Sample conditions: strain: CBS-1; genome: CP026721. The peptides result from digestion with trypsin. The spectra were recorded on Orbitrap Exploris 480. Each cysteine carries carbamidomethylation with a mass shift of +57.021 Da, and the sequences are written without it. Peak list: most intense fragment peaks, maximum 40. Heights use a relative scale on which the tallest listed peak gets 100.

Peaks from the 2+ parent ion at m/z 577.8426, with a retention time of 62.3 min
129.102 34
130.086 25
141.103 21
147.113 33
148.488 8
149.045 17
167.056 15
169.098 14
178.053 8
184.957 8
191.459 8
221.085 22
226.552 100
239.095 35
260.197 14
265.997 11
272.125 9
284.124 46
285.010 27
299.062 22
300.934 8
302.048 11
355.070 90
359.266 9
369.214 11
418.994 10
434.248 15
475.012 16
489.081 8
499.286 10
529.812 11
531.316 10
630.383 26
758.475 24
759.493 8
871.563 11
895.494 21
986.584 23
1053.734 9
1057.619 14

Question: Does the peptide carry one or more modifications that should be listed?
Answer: The answer is no.

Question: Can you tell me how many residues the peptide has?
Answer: 11 residues long.

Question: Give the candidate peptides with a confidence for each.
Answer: PADLKVGDVIK (0.99)

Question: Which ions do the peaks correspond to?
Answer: 147.113 -> y1+; 260.197 -> y2+; 359.266 -> y3+; 531.316 -> y5+; 630.383 -> y6+; 758.475 -> y7+; 871.563 -> y8+; 986.584 -> y9+; 1057.619 -> y10+; 169.098 -> b2+; 284.124 -> b3+; 895.494 -> b9+; 129.102 -> y1-H2O+; 130.086 -> y1-NH3+; 141.103 -> a2+; 272.125 -> int VGD

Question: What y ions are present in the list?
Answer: y1, y2, y3, y5, y6, y7, y8, y9 and y10.

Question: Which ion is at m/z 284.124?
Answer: m/z 284.124, ion b3+, the first 3 residues (PAD), charge 1+.